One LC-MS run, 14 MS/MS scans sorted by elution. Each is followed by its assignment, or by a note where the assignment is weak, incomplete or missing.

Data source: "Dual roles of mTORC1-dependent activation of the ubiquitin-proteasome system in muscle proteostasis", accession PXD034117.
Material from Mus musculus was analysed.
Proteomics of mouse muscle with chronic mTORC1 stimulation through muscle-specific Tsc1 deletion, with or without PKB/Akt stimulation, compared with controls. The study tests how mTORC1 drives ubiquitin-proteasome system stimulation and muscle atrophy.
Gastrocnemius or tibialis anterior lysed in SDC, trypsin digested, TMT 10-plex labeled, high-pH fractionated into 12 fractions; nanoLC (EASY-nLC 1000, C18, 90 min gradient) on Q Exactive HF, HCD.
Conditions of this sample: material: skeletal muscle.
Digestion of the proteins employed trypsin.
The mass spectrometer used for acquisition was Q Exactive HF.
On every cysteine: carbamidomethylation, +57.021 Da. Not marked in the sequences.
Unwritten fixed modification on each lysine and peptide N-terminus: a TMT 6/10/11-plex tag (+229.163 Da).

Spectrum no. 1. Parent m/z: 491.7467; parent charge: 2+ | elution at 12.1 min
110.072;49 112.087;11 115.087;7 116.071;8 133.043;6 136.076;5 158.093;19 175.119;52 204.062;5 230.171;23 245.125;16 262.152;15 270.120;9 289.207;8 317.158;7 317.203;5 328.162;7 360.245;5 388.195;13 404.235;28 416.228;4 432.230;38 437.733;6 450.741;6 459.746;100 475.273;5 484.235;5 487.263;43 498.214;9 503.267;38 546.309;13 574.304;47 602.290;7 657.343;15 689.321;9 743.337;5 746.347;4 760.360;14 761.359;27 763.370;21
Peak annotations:
ion	m/z
y1+	175.119
y2+	262.152
b1+	317.203
b2+	432.230
b3+	503.267
b4+	574.304
y1-NH3+	158.093
y2-NH3+	245.125
y4-CH4SO+	416.228
y5-CH4SO+	487.263
y6-CH4SO+	602.290
b5-CH4SO+	657.343
a1+	289.207
a2+	404.235
a3+	475.273
a4+	546.309
prec-CH4SO++	459.746
R-NH3 immonium	112.087
tag ion	230.171
Possible sequences:
1. SDAAM[Oxidation]SR, 0.99

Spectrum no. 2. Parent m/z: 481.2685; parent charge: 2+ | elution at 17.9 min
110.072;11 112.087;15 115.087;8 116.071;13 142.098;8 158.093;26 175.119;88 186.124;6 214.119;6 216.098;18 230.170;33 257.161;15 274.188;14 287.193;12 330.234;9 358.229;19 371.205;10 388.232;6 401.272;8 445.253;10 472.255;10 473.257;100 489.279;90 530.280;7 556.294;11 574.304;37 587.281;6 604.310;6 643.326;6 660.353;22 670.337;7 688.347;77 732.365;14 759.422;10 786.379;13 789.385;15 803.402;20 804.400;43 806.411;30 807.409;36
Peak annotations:
ion	m/z
y1+	175.119
y2+	274.188
y3+	388.232
y4+	489.279
y5+	604.310
b1+	287.193
b2+	358.229
b3+	473.257
b4+	574.304
b5+	688.347
y1-NH3+	158.093
y2-NH3+	257.161
y3-NH3+	371.205
y5-NH3+	587.281
b4-H2O+	556.294
b5-H2O+	670.337
a2+	330.234
a5+	660.353
int(NV-CO)	186.124
int(NV)	214.119
int(TN)	216.098
R-NH3 immonium	112.087
tag ion	230.170
Possible sequences:
1. GADTNVR, 0.99

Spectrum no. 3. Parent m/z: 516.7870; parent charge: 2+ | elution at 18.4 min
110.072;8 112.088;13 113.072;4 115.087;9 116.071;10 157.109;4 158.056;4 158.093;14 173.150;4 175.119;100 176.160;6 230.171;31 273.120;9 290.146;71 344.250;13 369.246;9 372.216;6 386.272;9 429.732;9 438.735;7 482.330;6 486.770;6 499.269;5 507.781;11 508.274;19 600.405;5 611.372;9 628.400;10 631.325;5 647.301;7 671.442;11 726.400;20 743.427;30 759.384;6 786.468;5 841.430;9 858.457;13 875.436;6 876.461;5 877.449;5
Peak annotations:
ion	m/z
y1+	175.119
b4+	631.325
b6+	759.384
b7+	858.457
y1-H2O+	157.109
y1-NH3+	158.093
b7-NH3+	841.430
prec-H2O++	507.781
prec-NH3++	508.274
R-NH3 immonium	112.088
tag ion	230.171
Possible sequences:
1. SENAAGVR, 0.75
2. SQDAQVR, 0.15
The evidence is split between these peptides.

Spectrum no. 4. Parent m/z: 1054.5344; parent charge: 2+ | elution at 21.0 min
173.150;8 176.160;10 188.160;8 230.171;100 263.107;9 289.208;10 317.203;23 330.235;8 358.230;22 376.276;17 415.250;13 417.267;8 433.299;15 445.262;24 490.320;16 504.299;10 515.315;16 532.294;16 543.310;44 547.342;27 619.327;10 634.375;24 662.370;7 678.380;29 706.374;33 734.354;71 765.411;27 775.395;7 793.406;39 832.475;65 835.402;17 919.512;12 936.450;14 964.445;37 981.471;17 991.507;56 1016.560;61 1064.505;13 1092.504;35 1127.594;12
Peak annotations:
ion	m/z
y1+	376.276
y2+	433.299
y3+	490.320
y4+	547.342
y5+	634.375
y7+	832.475
y8+	919.512
y9+	1016.560
b1+	317.203
b2+	445.262
b3+	532.294
b4+	619.327
b5+	734.354
b6+	835.402
b7+	964.445
b8+	1092.504
y10-NH3+	1127.594
a1+	289.208
a2+	417.267
a3+	504.299
a7+	936.450
a8+	1064.505
tag ion	230.171
Possible sequences:
1. SQSSDTEQPSPTSGGGK, 0.99

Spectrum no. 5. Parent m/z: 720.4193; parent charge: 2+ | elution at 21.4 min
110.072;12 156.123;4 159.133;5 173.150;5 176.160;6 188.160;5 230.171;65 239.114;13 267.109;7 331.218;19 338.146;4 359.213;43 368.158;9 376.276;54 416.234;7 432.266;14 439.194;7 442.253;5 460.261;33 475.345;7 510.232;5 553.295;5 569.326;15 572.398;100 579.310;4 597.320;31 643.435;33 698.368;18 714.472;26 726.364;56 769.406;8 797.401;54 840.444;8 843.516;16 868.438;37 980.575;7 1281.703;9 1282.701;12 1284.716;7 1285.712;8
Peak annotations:
ion	m/z
y1+	376.276
y2+	475.345
y3+	572.398
y4+	643.435
y5+	714.472
y6+	843.516
y7+	980.575
b1+	359.213
b2+	460.261
b3+	597.320
b4+	726.364
b5+	797.401
b6+	868.438
b2-H2O+	442.253
b3-H2O+	579.310
a1+	331.218
a2+	432.266
a3+	569.326
a4+	698.368
a5+	769.406
a6+	840.444
int(TH)	239.114
int(HE)	267.109
int(HEA)	338.146
int(THE)	368.158
int(THEA)	439.194
H immonium	110.072
tag ion	230.171
Possible sequences:
1. ETHEAAPVK, 0.99

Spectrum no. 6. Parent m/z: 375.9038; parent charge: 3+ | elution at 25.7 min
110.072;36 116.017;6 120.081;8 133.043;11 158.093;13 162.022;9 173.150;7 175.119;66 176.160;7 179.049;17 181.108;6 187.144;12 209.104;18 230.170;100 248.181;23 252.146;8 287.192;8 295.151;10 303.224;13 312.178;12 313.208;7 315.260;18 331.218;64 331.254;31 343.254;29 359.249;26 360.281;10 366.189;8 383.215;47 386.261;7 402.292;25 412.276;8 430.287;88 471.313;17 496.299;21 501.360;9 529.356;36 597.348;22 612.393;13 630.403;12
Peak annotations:
ion	m/z
y1+	175.119
y2+	312.178
y3+	383.215
y4+	496.299
y5+	597.348
b1+	331.218
b2+	430.287
b3+	529.356
b4+	630.403
y1-NH3+	158.093
y2-NH3+	295.151
y3-NH3+	366.189
b2-H2O+	412.276
b4-H2O+	612.393
a1+	303.224
a2+	402.292
a3+	501.360
int(AH-CO)	181.108
int(AH)	209.104
H immonium	110.072
tag ion	230.170
Possible sequences:
1. TVVTIAHR, 0.99

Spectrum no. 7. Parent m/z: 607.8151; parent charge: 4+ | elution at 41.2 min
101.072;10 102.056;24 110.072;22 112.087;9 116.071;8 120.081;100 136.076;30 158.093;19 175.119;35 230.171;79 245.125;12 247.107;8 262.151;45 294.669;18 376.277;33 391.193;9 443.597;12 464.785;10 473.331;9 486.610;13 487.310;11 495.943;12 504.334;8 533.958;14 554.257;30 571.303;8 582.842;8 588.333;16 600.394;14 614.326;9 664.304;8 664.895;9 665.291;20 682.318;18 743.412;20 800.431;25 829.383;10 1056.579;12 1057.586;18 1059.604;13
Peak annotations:
ion	m/z
y1+	175.119
y2+	262.151
y3+	391.193
y4+	554.257
y5+	682.318
y6+	829.383
b3+	588.333
b3++	294.669
b8++	743.412
b8+++	495.943
b9++	800.431
b9+++	533.958
y1-NH3+	158.093
y2-NH3+	245.125
y5-H2O+	664.304
y5-NH3+	665.291
b3-NH3+	571.303
b4-NH3++	464.785
Q immonium	101.072
E immonium	102.056
R-NH3 immonium	112.087
F immonium	120.081
Y immonium	136.076
tag ion	230.171
Possible sequences:
1. RSDKYTFENFQYESR, 0.99

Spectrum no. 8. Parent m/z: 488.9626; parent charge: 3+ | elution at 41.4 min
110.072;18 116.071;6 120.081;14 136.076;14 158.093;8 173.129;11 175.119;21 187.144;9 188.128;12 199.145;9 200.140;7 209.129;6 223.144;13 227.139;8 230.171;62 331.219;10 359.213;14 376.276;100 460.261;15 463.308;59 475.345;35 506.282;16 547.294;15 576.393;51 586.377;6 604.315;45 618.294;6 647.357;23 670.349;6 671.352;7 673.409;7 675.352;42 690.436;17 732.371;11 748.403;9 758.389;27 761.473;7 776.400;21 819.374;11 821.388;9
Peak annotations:
ion	m/z
y1+	376.276
y2+	475.345
y3+	576.393
b1+	331.219
b2+	460.261
b3+	547.294
b4+	604.315
b5+	675.352
b6+	776.400
b6-H2O+	758.389
a5+	647.357
a6+	748.403
tag ion	230.171
Possible sequences:
1. TESGATLTVK, 0.99

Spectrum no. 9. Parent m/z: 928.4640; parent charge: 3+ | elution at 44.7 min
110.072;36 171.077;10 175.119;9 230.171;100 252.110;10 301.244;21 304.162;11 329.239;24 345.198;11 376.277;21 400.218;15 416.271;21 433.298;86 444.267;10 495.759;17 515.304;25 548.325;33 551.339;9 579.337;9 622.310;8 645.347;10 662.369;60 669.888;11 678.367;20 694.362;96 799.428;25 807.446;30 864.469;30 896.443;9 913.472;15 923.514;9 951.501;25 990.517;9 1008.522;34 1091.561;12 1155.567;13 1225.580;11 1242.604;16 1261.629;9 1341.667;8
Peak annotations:
ion	m/z
y1+	376.277
y2+	433.298
y3+	548.325
y4+	662.369
y5+	799.428
y5++	400.218
y6+	913.472
y9+	1242.604
y10+	1341.667
b1+	329.239
b2+	416.271
b3+	579.337
b4+	694.362
b5+	807.446
b6+	864.469
b7+	951.501
b8+	1008.522
b9+	1155.567
y4-NH3+	645.347
y6-NH3+	896.443
y9-NH3+	1225.580
b8-H2O+	990.517
b9-CH4SO+	1091.561
a1+	301.244
a3+	551.339
int(NH)	252.110
H immonium	110.072
tag ion	230.171
Possible sequences:
1. VSYDLGSGM[Oxidation]TSVVSNQNHNDGK, 0.99

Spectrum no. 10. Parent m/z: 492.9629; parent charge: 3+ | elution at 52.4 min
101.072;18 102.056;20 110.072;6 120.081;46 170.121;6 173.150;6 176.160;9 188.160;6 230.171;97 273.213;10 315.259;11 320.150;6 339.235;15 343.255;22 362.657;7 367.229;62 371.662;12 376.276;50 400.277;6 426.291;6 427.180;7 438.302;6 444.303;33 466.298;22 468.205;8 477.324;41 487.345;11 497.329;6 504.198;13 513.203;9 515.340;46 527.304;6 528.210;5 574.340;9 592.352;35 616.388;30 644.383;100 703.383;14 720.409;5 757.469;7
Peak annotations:
ion	m/z
y1+	376.276
y2+	477.324
y3+	592.352
y4+	720.409
b1+	343.255
b2+	444.303
b3+	515.340
b4+	644.383
b5+	757.469
y3-H2O+	574.340
y4-NH3+	703.383
b2-H2O+	426.291
b3-H2O+	497.329
a1+	315.259
a3+	487.345
a4+	616.388
Q immonium	101.072
E immonium	102.056
tag ion	230.171
Possible sequences:
1. LTAELQDTK, 0.99

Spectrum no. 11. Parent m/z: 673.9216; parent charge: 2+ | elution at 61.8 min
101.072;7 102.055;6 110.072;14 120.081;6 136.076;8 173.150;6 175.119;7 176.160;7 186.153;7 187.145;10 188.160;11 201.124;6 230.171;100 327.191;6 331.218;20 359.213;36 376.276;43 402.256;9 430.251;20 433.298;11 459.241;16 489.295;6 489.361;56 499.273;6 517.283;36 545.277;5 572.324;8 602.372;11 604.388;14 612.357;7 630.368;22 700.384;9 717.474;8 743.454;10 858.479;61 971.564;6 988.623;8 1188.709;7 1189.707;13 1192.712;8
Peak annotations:
ion	m/z
y1+	376.276
y2+	489.361
y3+	604.388
y4+	717.474
y7+	988.623
b1+	359.213
b2+	430.251
b3+	517.283
b4+	630.368
b5+	743.454
b6+	858.479
b7+	971.564
b3-H2O+	499.273
b4-H2O+	612.357
a1+	331.218
a2+	402.256
a4+	602.372
int(SL)	201.124
E immonium	102.055
tag ion	230.171
Possible sequences:
1. EASLLDIK, 0.99

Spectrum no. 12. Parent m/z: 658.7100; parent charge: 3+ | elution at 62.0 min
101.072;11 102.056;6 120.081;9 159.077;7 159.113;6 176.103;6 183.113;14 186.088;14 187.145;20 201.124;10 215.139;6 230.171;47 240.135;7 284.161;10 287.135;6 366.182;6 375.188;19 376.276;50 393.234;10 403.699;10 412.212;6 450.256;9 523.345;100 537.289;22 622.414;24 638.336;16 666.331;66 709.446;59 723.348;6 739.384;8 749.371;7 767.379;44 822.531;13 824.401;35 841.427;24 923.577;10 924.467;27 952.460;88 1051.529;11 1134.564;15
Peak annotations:
ion	m/z
y1+	376.276
y2+	523.345
y3+	622.414
y4+	709.446
y5+	822.531
y6+	923.577
b1+	393.234
b2+	450.256
b3+	537.289
b4+	666.331
b5+	767.379
b6+	824.401
b7+	952.460
b8+	1051.529
b5-H2O+	749.371
b9-H2O+	1134.564
a4+	638.336
a5+	739.384
a7+	924.467
int(TG)	159.077
int(VT-H2O)	183.113
int(GQ)	186.088
int(TI-CO)	187.145
int(VT)	201.124
int(TI)	215.139
int(TGQ)	287.135
Q immonium	101.072
E immonium	102.056
F immonium	120.081
tag ion	230.171
Possible sequences:
1. YGSETGQVTISVFK, 0.90

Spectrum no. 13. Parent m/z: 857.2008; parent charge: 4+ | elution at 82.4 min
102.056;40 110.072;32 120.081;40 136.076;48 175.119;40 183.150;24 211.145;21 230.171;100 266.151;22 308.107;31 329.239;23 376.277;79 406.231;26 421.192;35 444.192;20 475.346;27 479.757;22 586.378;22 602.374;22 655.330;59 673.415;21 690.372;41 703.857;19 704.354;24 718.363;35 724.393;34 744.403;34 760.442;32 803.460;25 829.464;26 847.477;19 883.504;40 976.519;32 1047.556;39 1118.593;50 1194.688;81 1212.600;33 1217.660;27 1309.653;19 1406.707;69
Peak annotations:
ion	m/z
y1+	175.119
y7+	744.403
y11+	1212.600
y12+	1309.653
y12++	655.330
y13+	1406.707
y13++	703.857
b1+	329.239
b4+	586.378
b5+	673.415
b6+	760.442
b7+	847.477
b8+	976.519
b9+	1047.556
b10+	1118.593
b11+	1217.660
b7-H2O+	829.464
int(CF)	308.107
int(CFL)	421.192
int(PSVC)	444.192
E immonium	102.056
F immonium	120.081
tag ion	230.171
y13++ M+1	704.354
Possible sequences:
1. VLSGSSSEAAVPSVCFLVPPPNQEAQEAVAR, 0.90

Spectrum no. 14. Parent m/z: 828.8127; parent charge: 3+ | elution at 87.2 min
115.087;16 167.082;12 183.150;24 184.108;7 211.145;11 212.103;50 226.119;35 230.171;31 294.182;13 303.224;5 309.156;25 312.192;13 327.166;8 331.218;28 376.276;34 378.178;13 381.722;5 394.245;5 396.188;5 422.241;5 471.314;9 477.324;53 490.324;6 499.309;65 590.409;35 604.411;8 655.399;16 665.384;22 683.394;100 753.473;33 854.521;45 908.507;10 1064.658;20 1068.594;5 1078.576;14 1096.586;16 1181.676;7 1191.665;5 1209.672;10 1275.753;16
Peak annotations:
ion	m/z
y1+	376.276
y2+	477.324
y3+	590.409
y4+	753.473
y5+	854.521
y7+	1064.658
y9+	1275.753
b1+	331.218
b3+	499.309
b5+	683.394
b7+	908.507
b9+	1096.586
b10+	1209.672
y18-H2O++	1068.594
b5-H2O+	665.384
b9-H2O+	1078.576
b10-H2O+	1191.665
a1+	303.224
a3+	471.314
a5+	655.399
a10+	1181.676
int(LP-CO)	183.150
int(PN-CO)	184.108
int(LP)	211.145
int(PN)	212.103
int(PQ)	226.119
int(PIT-H2O)	294.182
int(PNP)	309.156
int(PIT)	312.192
int(PQT)	327.166
int(LPNP)	422.241
tag ion	230.171
Possible sequences:
1. TPAPSPQTSLPNPITYLTK, 0.99